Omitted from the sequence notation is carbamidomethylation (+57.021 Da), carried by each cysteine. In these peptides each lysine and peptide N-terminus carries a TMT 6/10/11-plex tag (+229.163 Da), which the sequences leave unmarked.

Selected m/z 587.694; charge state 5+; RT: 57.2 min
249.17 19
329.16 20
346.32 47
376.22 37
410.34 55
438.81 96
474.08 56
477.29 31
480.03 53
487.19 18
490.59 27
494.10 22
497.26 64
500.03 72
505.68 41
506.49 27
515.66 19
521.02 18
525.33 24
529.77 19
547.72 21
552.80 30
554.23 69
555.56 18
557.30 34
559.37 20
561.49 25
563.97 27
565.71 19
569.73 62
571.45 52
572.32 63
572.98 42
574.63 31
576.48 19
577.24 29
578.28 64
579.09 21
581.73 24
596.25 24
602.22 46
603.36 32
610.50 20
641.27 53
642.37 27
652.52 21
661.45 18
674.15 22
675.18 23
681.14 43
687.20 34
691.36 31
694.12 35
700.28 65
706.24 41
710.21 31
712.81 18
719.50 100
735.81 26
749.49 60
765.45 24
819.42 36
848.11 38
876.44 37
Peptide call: GFSGLQGPP(ox)GPP(ox)GSP(ox)GEQGPSGASGPAGPR
ID confidence: favoured
Measured neutral mass: 2933.434 Da
Peaks accounted for: 329.16 is y3 | 497.26 is y5 | 249.17 is y5^2 | 554.23 is y6 | 641.27 is y7 | 719.50 is y16^2 | 848.11 is y19^2 | 578.28 is b4 | 691.36 is b5 | 819.42 is b6 | 876.44 is b7 | 579.09 is b4 iso1 | 642.37 is y7 iso1

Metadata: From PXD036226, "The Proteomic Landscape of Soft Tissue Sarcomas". The biological material was derived from Homo sapiens. Experimental condition: material: formalin-fixed paraffin-embedded tumour tissue; clinical group: soft tissue sarcoma; mixed: 10 sarcoma patient samples plus pooled reference; fraction: high-pH fraction 05. Protein cleavage by trypsin. How were the spectra acquired? On Orbitrap Fusion Lumos, using CID. MS2 resolution: low (0.5 m/z tolerance).